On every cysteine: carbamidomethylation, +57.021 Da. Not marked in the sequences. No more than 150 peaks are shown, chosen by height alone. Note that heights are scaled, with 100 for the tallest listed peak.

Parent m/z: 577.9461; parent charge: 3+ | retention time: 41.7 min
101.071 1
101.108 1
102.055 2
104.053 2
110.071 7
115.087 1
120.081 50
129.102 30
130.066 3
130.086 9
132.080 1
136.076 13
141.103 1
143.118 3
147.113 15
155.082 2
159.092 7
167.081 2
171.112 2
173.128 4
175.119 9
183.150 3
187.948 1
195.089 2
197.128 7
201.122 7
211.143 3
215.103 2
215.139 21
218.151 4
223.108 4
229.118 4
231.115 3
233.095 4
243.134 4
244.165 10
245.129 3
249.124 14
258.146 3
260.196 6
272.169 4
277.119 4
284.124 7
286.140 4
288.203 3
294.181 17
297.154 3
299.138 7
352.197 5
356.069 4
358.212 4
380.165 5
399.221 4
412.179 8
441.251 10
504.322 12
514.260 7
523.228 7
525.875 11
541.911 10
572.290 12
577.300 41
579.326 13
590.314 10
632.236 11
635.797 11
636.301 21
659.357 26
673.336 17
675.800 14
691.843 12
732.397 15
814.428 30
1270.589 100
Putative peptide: FEGKPGEQWTMFFK
Probability: 99%
Mass error: +2.2 ppm
Matched intensity: 44%
Order not shown by the fragments: F1-E2, G3-K4, P5-W9
Interpreted peaks: 147.113: y1, 294.181: y2, 441.251: y3, 572.290: y4, 673.336: y5, 1270.589: y10, 635.797: y10^2, 277.119: b2, 129.102: y1-H2O, 130.086: y1-NH3, 223.108: b4-NH3^2, 249.124: a2, 284.124: int. PGE, 380.165: int. TMF, 412.179: int. PGEQ, 101.071: imm. Q, 101.108: imm. K, 102.055: imm. E, 104.053: imm. M, 120.081: imm. F, 159.092: imm. W

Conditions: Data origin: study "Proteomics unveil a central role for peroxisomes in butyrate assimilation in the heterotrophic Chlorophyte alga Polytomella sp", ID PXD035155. The sample is from Polytomella sp. SAG 198.80. Experimental condition: strain: SAG 198.80; material: cells; medium: HBP medium with butyrate (1 gC/L); time: exponential growth phase. Digestion protease: trypsin. Acquired on Q Exactive HF.